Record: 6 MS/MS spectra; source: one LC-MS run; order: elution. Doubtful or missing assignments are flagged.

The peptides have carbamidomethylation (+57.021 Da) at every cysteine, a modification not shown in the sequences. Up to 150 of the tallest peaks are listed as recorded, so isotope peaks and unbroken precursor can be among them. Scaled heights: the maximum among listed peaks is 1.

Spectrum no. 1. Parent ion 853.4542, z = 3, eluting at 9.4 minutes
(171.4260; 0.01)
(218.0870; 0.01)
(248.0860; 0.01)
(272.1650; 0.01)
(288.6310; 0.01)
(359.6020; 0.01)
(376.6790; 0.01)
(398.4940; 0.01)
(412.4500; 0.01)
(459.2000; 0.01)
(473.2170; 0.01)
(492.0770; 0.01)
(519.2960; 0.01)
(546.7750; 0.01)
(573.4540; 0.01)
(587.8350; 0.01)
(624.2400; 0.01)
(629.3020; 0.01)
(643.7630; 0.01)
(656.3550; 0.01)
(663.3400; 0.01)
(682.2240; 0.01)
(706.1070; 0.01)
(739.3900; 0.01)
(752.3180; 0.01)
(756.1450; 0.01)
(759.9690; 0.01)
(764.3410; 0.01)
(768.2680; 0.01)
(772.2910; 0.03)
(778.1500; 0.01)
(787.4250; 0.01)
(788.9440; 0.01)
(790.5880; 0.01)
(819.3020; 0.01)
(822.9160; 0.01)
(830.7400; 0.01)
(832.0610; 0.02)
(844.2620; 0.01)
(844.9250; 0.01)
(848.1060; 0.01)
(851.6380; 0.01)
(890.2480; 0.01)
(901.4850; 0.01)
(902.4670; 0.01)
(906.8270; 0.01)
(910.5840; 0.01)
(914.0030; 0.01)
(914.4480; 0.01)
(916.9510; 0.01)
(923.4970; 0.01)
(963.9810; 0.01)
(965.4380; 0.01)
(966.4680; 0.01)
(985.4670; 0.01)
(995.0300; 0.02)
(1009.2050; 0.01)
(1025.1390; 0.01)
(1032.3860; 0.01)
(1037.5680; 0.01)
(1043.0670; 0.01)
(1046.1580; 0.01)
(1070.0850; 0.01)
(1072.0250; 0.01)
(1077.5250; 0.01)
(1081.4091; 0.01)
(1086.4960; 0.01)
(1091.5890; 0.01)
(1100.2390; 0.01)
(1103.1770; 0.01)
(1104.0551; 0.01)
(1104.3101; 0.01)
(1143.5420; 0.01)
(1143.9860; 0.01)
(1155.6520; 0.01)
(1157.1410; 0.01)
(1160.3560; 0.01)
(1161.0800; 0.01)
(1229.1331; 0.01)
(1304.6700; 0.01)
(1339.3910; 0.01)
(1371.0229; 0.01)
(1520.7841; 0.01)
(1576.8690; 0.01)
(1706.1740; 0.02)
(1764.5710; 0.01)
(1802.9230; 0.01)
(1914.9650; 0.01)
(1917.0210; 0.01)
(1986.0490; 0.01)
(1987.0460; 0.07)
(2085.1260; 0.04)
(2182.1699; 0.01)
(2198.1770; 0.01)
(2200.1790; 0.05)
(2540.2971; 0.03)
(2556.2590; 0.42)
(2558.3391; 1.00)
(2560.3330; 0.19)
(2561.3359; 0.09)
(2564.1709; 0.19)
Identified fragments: 656.3550 y6, 1037.5680 y10, 519.2960 y10++, 587.8350 y11++, 787.4250 y15++, 1802.9230 y17, 1987.0460 y19, 2200.1790 y21, 1157.1410 y22++, 473.2170 b4, 985.4670 b9, 1143.5420 b11, 923.4970 b17++, 2182.1699 y21-H2O, 1091.5890 y21-H2O++, 739.3900 b7-NH3, 2558.3391 parent
Best candidate: NMINVALNN[Deamidated]GTLQHPVKGVHTGSR [20%]; NMINVALNNGTLQHPVKGVHTGSR selected as M+1 [10%]
Observed mass: 2557.341 Da

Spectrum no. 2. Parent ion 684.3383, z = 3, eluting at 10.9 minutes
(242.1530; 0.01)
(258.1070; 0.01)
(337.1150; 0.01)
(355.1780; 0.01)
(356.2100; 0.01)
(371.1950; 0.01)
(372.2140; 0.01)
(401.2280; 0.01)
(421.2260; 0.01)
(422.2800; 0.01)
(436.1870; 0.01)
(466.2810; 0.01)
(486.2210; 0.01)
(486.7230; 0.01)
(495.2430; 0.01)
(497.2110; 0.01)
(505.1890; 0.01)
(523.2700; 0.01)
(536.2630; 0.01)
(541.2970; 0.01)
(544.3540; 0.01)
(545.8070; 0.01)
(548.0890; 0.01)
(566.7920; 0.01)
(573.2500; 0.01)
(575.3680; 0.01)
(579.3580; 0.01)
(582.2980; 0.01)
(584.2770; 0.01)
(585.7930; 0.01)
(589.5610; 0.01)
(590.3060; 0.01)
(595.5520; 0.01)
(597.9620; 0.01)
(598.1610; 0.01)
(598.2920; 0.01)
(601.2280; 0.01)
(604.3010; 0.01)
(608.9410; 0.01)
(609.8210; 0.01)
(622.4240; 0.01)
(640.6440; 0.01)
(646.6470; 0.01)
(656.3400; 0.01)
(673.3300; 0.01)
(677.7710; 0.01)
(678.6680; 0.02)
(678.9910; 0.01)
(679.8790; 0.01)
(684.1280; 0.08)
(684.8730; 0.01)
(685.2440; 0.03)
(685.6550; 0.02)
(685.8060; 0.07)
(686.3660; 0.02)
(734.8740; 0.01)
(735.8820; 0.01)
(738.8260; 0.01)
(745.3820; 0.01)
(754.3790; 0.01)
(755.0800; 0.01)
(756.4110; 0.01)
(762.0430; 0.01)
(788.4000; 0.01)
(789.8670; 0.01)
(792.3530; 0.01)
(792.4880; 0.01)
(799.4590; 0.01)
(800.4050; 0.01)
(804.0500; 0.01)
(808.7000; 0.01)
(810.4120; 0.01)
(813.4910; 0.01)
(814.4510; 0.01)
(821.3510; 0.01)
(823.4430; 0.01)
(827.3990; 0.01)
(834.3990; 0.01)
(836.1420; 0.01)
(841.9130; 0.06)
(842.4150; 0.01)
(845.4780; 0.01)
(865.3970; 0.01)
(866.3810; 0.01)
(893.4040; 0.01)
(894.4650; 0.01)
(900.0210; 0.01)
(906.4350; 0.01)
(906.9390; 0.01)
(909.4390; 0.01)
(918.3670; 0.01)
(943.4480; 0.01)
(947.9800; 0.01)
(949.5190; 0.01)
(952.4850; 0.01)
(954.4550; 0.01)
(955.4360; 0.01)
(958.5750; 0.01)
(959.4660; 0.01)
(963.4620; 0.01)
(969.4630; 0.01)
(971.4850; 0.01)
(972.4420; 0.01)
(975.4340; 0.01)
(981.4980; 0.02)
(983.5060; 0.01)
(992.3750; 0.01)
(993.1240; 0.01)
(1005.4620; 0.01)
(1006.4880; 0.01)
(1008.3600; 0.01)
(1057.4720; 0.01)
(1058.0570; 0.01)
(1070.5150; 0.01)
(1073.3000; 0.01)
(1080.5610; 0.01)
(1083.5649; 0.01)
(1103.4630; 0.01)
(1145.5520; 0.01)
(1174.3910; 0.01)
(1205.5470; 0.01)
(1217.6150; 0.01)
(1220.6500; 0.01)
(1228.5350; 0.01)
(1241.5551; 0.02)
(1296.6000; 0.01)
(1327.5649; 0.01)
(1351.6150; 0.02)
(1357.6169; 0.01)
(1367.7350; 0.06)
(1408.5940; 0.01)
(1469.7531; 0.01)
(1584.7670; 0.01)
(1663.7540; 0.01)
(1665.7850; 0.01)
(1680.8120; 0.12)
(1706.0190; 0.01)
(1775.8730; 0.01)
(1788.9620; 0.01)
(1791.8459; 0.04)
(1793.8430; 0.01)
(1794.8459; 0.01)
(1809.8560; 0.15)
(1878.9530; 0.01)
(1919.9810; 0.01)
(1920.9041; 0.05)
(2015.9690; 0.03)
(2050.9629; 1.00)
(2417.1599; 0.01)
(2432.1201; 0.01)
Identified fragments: 466.2810 y3, 579.3580 y4, 823.4430 y6, 894.4650 y7, 981.4980 y8, 1080.5610 y9, 1217.6150 y10, 734.8740 y12++, 1680.8120 y14, 1809.8560 y15, 969.4630 y16++, 242.1530 b2, 371.1950 b3, 486.2210 b8++, 1070.5150 b9, 1357.6169 b12, 1663.7540 y14-NH3, 1791.8459 y15-H2O, 1920.9041 y16-NH3, 866.3810 b15-NH3++, 678.6680 parent-NH3+++
Best candidate: LQEPDNHHVSAEDLYKR [60%]
Observed mass: 2049.993 Da

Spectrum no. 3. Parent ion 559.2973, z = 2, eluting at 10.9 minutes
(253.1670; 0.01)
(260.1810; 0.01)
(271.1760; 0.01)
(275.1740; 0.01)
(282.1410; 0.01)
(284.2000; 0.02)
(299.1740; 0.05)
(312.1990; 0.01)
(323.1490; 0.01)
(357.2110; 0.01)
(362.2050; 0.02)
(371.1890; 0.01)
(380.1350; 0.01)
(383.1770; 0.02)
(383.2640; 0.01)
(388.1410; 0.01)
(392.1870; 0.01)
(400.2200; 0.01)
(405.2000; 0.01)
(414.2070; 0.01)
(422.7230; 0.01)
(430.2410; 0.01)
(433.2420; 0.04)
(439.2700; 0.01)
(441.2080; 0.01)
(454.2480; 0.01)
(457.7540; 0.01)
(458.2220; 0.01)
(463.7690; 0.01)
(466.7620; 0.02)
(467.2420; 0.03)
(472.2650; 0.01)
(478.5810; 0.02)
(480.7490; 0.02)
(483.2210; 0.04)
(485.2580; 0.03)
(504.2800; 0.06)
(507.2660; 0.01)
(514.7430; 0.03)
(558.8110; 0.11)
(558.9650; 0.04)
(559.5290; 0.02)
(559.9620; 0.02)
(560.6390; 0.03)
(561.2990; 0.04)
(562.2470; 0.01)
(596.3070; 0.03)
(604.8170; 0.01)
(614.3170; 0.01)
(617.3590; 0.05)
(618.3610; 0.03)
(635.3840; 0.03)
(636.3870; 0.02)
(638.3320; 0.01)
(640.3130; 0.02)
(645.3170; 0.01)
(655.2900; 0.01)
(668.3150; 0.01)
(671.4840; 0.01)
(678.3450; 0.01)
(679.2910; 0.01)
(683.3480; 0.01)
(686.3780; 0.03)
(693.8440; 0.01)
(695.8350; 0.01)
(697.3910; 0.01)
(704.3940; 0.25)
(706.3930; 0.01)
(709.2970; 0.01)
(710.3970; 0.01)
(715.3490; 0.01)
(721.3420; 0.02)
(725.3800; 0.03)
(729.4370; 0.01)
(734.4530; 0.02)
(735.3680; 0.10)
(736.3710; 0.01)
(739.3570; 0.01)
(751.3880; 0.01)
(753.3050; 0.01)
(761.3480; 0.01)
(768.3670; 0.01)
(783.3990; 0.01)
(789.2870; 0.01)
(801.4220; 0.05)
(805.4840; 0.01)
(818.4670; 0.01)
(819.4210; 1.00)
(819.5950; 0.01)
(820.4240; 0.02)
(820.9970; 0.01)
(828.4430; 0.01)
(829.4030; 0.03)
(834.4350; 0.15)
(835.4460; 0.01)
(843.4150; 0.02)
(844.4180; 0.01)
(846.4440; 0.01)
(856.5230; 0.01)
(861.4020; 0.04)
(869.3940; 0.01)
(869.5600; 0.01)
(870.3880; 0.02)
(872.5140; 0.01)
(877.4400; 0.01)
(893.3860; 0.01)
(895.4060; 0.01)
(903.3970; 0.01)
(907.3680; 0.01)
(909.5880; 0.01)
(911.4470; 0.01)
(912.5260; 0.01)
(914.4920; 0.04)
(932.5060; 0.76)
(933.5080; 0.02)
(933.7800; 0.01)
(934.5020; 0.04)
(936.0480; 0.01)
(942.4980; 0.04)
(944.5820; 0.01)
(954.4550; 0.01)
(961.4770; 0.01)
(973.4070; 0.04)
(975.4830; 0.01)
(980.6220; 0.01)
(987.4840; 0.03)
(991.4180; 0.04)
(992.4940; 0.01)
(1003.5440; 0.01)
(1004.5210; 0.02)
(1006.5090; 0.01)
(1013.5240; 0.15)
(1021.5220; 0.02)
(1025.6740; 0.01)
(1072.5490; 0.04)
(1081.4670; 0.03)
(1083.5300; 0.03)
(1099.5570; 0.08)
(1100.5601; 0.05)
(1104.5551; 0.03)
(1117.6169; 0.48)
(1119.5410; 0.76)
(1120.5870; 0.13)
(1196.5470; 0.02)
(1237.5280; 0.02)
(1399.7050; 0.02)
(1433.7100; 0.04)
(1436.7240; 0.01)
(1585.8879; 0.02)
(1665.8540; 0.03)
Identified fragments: 275.1740 y3, 362.2050 y4, 433.2420 y5, 504.2800 y6, 617.3590 y7, 704.3940 y8, 819.4210 y9, 932.5060 y10, 466.7620 y10++, 1003.5440 y11, 299.1740 b3, 614.3170 b6, 843.4150 b9, 686.3780 y8-H2O, 801.4220 y9-H2O, 914.4920 y10-H2O, 457.7540 y10-H2O++, 282.1410 b3-NH3, 483.2210 b5-H2O, 596.3070 b6-H2O, 739.3570 b8-NH3, 954.4550 b11-NH3, 271.1760 a3, 618.3610 y7 iso1, 820.4240 y9 iso1, 844.4180 b9 iso1, 933.5080 y10 iso1
Best candidate: NAIDSLAASGAK [99%]
Error: +2.3 ppm; Observed mass: 1116.580 Da

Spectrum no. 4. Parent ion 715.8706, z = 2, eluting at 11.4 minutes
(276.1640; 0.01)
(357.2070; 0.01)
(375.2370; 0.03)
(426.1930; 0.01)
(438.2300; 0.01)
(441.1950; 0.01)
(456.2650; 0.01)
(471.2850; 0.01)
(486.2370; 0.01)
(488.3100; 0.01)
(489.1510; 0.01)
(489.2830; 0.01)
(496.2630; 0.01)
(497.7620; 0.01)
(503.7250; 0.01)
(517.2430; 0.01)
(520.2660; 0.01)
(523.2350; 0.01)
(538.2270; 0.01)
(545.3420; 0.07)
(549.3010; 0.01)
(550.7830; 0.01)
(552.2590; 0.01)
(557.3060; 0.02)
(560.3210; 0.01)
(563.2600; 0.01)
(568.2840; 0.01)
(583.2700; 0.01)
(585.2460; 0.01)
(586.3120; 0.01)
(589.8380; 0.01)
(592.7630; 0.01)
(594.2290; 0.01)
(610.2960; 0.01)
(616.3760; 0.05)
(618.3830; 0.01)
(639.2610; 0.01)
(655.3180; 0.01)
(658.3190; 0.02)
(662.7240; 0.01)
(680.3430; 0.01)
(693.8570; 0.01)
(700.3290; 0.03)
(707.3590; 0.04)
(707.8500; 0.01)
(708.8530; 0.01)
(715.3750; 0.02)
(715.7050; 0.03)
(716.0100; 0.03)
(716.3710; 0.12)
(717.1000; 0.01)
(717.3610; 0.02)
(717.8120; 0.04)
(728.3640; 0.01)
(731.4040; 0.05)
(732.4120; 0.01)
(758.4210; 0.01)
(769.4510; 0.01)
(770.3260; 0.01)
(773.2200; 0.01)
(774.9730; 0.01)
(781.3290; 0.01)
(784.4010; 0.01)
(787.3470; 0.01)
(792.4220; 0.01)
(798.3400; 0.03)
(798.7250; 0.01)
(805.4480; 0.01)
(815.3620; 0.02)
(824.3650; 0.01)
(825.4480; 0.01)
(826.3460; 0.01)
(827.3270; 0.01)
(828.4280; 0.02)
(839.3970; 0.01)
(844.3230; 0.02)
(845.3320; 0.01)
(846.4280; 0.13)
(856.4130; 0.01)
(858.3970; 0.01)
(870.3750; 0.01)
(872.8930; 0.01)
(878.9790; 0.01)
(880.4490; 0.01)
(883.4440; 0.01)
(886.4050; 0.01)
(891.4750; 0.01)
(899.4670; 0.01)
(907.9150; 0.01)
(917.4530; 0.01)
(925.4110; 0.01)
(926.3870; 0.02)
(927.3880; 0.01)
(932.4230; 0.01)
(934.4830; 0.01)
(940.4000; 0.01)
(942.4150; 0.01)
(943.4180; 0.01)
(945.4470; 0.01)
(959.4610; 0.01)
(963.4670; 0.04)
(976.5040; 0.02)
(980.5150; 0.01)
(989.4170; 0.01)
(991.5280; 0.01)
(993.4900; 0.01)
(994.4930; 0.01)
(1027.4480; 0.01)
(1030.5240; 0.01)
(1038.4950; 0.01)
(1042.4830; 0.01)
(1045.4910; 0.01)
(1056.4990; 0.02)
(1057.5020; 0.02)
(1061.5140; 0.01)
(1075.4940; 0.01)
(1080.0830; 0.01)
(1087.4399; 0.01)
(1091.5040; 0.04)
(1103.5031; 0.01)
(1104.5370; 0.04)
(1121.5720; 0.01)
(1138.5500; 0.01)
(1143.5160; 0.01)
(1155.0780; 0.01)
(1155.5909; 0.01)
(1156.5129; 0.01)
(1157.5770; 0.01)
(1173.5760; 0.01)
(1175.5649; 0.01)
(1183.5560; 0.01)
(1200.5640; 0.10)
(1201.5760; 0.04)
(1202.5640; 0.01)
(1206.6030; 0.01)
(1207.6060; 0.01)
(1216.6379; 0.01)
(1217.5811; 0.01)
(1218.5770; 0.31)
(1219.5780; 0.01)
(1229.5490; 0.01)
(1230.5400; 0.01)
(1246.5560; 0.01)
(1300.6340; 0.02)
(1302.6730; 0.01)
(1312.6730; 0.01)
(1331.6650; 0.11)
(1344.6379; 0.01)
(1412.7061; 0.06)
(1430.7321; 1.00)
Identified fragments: 276.1640 y2, 375.2370 y3, 545.3420 y5, 616.3760 y6, 731.4040 y7, 846.4280 y8, 993.4900 y9, 1104.5370 y10, 1218.5770 y11, 1331.6650 y12, 438.2300 b4, 700.3290 b6, 815.3620 b7, 886.4050 b8, 1056.4990 b10, 1155.5909 b11, 471.2850 y4-NH3, 357.2070 y7-H2O++, 828.4280 y8-H2O, 1200.5640 y11-H2O, 568.2840 b5-NH3, 798.3400 b7-NH3, 925.4110 b9-H2O, 926.3870 b9-NH3, 1038.4950 b10-H2O, 1138.5500 b11-NH3, 858.3970 a8, 707.3590 parent-NH3++, 1430.7321 parent, 486.2370 int. LNQ[Ammonia-loss]F, 732.4120 y7 iso1, 927.3880 b9-NH3 iso1, 994.4930 y9 iso1, 1057.5020 b10 iso1, 1201.5760 y11-H2O iso1, 1219.5780 y11 iso1
Best candidate: VLNQ[Ammonia-loss]FDDAGIVTR [55%]; VLN[Ammonia-loss]QFDDAGIVTR [20%]
Localization is not certain.
Observed mass: 1429.727 Da

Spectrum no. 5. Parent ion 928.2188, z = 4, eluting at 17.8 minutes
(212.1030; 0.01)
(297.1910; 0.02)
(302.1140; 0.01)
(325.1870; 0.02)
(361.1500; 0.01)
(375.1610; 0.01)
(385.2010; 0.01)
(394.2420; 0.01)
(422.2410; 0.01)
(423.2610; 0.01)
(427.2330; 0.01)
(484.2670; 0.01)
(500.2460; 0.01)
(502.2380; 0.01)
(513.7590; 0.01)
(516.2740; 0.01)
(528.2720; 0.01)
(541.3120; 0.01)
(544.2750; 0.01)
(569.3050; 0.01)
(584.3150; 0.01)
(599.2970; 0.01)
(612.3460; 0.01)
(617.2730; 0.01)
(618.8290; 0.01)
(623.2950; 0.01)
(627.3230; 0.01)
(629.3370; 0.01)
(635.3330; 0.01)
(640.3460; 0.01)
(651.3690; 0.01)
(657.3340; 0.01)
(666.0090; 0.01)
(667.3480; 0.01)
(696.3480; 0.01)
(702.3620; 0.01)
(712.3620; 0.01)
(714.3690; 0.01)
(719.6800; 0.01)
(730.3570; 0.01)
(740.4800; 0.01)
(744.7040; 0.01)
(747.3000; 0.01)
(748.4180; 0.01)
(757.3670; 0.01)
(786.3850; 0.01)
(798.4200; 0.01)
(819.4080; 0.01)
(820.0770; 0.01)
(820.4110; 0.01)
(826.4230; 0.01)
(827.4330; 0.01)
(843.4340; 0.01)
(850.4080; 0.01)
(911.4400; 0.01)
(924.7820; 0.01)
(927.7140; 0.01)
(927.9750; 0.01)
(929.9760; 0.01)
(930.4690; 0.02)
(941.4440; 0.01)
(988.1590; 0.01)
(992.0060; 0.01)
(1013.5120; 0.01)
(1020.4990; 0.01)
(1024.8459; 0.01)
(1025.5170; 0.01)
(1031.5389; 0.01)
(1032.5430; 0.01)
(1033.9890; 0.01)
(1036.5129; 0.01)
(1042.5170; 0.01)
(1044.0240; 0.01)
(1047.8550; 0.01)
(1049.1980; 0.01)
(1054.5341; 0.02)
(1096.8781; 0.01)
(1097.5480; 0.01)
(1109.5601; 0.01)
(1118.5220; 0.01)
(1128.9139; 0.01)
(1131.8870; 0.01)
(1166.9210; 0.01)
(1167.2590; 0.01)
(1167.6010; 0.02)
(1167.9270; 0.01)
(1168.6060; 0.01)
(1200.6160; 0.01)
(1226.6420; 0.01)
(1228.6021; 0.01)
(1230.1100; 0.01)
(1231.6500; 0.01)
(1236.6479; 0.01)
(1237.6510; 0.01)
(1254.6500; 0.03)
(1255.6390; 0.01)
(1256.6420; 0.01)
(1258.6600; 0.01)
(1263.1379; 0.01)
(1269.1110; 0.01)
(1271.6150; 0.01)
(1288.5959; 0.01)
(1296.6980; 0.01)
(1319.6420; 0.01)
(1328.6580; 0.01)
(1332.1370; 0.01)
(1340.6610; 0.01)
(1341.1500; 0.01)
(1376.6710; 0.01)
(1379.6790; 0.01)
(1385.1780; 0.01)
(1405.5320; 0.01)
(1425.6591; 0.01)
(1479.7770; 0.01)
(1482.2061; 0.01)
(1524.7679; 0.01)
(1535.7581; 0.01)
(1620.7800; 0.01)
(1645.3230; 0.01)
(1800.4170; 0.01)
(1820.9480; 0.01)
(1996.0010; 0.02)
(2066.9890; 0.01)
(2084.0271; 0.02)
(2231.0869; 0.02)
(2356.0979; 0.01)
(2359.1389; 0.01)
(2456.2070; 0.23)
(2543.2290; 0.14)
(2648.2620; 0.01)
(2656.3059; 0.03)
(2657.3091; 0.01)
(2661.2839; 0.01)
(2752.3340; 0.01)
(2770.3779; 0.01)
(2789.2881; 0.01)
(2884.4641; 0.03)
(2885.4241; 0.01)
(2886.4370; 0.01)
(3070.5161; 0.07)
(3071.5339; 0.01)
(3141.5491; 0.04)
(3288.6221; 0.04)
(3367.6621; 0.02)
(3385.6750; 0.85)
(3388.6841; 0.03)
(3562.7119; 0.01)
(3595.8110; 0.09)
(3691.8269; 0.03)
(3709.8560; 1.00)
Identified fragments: 826.4230 y6, 941.4440 y7, 1054.5341 y8, 1376.6710 y11, 757.3670 y12++, 992.0060 b19++, 1167.6010 b22++, 2656.3059 b25, 1328.6580 b25++, 2884.4641 b27, 1036.5129 y8-H2O, 1319.6420 b25-H2O++, 3709.8560 parent, 827.4330 y6 iso1, 2657.3091 b25 iso1
Best candidate: EVETPMMQVIPGGAAARPFITHHNALDLDM[Oxidation]YLR [60%]
Observed mass: 3708.846 Da

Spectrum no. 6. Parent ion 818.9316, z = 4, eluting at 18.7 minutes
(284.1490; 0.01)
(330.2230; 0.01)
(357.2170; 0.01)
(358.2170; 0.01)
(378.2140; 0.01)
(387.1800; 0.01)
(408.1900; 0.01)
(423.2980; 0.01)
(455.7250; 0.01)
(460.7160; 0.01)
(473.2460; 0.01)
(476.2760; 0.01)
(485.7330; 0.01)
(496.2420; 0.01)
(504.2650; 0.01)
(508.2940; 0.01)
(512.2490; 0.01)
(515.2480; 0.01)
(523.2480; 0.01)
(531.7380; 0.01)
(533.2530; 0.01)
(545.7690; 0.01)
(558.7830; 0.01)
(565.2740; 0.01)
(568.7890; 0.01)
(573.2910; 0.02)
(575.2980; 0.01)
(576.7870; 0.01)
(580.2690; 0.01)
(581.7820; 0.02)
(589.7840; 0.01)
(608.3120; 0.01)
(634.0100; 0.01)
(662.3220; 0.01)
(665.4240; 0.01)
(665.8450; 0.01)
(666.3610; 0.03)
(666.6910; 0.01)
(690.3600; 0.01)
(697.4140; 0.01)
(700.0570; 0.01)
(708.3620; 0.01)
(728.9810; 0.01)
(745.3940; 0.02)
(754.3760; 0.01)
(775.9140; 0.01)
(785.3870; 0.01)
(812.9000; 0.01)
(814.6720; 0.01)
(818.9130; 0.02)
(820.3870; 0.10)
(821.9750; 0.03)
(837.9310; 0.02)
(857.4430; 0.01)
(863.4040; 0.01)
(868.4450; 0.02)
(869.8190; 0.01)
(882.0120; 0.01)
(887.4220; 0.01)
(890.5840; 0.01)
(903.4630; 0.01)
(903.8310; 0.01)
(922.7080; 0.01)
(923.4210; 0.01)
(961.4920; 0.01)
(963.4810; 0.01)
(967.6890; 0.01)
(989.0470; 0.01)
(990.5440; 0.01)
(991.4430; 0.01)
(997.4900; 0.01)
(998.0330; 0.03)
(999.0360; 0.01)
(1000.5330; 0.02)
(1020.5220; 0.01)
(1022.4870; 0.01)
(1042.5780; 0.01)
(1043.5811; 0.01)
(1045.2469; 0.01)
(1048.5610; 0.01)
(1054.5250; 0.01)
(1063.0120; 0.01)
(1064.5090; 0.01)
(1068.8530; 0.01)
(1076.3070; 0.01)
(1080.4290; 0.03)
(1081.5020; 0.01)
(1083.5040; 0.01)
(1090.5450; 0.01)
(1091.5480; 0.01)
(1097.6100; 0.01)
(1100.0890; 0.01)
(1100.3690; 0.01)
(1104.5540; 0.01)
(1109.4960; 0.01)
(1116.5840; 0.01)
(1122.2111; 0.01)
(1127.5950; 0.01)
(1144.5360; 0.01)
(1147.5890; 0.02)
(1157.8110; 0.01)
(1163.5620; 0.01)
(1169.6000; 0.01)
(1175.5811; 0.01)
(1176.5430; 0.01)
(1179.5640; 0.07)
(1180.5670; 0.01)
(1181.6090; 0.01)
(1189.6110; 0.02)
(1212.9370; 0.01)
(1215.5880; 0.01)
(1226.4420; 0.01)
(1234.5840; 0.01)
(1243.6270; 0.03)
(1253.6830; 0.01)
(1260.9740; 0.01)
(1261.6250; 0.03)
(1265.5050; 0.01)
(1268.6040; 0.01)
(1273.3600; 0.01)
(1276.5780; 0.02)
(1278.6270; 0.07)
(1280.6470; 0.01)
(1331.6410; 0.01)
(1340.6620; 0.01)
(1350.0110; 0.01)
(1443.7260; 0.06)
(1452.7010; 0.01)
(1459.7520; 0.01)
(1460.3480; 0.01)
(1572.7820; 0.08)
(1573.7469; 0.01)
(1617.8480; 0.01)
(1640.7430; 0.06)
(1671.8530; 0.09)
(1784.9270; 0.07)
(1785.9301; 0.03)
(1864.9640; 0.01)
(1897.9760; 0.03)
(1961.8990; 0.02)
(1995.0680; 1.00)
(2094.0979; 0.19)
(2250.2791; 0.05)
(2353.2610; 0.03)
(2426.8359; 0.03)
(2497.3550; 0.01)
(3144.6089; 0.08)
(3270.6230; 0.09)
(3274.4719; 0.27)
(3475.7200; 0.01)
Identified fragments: no assignments
Best candidate: unknown
Observed mass: 3271.697 Da

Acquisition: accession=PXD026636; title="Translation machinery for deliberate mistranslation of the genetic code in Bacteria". Source species: Escherichia coli. Affinity-purified GFP-mCherry from E. coli; reduction, alkylation, trypsin and chymotrypsin digestion; nanoElute nanoLC on 15 cm C18 column, 21 min gradient; timsTOF Pro with trapped ion mobility. Recorded for this sample: material: affinity-purified GFP-mCherry reporter protein; extract: trypsin and chymotrypsin digest. The proteins had been digested by trypsin. The peptides were measured on timsTOF Pro.